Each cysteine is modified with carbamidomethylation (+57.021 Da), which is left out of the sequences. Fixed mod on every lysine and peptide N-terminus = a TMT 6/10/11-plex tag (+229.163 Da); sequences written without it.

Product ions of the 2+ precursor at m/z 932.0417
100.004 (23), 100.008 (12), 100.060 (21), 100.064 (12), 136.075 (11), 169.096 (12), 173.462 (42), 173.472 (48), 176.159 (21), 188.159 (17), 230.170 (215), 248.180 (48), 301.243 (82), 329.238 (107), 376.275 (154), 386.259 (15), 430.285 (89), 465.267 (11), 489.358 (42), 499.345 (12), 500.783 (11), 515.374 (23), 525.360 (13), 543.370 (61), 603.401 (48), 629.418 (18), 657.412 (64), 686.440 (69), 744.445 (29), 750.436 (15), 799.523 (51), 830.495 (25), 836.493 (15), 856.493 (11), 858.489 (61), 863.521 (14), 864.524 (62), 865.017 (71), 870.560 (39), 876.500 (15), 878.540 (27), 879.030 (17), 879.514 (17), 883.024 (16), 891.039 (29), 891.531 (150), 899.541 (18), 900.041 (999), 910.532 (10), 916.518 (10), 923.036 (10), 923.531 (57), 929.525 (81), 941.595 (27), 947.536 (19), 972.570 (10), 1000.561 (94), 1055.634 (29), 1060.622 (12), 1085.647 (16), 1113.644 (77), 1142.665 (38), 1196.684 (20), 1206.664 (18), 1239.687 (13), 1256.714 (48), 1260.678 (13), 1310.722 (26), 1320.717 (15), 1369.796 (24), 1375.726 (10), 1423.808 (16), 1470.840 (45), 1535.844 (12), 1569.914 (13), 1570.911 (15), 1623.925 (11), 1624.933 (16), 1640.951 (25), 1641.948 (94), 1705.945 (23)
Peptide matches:
#1 VTLNSNAALM(+15.99)NIK - 99%
Mass error: -0.7 ppm | Backbone bonds with an ion: 12 of 12 | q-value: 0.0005 | Neutral mass: 1862.069 Da | Residues the ladder does not order: none
Labelled peaks: 230.170 cleaved tag | 301.243 a1 | 329.238 b1 | 376.275 y1 | 430.285 b2 | 489.358 y2 | 515.374 a3 | 525.360 b3-H2O | 543.370 b3 | 603.401 y3 | 629.418 a4 | 657.412 b4 | 686.440 y4-CH4SO | 744.445 b5 | 750.436 y4 | 799.523 y5-CH4SO | 830.495 a6 | 858.489 b6 | 863.521 y5 | 870.560 y6-CH4SO | 900.041 parent-CH4SO++ | 923.036 parent-H2O++ | 923.531 parent-NH3++ | 929.525 b7 | 941.595 y7-CH4SO | 972.570 a8 | 1000.561 b8 | 1055.634 y8-CH4SO | 1085.647 a9 | 1113.644 b9 | 1142.665 y9-CH4SO | 1196.684 b10-CH4SO | 1206.664 y9 | 1256.714 y10-CH4SO | 1260.678 b10 | 1310.722 b11-CH4SO | 1320.717 y10 | 1369.796 y11-CH4SO | 1423.808 b12-CH4SO | 1470.840 y12-CH4SO

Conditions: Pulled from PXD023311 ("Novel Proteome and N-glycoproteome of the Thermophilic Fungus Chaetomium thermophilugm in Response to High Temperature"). Species sampled: Thermochaetoides thermophila. Conditions of this sample: strain: CGMCC 3.17990; material: mycelium; medium: CCM medium; time: 3 days growth; temperature: 30, 50 and 55 °C mixed in one TMT set; fraction: 5. Proteins were cut into peptides with trypsin. Measured on Q Exactive Plus (HCD).